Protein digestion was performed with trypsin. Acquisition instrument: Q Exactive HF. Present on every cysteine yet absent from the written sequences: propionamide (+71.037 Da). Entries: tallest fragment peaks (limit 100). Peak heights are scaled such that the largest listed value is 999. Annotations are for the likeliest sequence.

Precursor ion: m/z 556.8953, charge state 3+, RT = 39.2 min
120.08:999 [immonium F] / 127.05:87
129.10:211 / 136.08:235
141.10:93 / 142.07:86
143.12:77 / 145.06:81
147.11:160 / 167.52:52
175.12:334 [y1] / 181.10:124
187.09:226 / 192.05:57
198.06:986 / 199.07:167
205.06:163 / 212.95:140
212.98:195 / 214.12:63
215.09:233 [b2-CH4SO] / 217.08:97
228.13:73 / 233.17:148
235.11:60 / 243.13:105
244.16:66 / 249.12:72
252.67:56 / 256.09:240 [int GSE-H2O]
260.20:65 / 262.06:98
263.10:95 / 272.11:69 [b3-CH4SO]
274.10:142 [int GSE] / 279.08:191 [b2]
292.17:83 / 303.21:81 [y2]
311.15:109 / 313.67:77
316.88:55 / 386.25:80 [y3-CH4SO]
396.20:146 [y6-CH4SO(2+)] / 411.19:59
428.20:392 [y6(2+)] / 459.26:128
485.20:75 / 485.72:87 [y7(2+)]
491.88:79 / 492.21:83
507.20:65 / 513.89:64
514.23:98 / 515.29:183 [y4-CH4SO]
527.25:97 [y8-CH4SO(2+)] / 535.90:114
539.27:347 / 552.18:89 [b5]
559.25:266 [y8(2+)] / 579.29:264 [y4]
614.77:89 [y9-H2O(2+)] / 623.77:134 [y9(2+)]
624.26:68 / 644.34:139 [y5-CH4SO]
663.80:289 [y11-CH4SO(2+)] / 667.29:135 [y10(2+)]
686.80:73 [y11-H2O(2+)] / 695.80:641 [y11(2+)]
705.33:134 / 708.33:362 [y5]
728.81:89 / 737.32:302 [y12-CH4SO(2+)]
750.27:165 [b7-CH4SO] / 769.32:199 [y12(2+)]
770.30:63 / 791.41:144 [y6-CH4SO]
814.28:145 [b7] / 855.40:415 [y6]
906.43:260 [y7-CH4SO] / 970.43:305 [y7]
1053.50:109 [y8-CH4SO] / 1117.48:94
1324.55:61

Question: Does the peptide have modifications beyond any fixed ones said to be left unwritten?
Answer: Yes, the following: oxidation on M2 and oxidation on M11.

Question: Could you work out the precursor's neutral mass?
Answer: Taking the proton mass 1.00728 off the m/z and then multiplying by 3 gives 1667.664 Da.

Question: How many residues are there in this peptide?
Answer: Peptide length = 13 residues.

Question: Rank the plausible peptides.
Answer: MM[Oxidation]GSEFDFEEM[Oxidation]KR
Confidence in the match: 90%
Other candidates: M[Oxidation]MGSEFDFEEM[Oxidation]KR (confidence 10%)

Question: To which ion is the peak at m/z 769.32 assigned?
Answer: The signal at m/z 769.32 is annotated y12(2+): the last 12 residues (MGSEFDFEEMKR), charge 2+.

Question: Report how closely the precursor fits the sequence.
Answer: Expected m/z 556.8949; deviation +0.7 ppm.

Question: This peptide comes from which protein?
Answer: Rab GDP dissociation inhibitor beta (GDI2, P50397), residues 424 to 436.

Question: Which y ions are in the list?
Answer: y1, y2, y4, y5, y6, y7, y8, y9, y10, y11 and y12.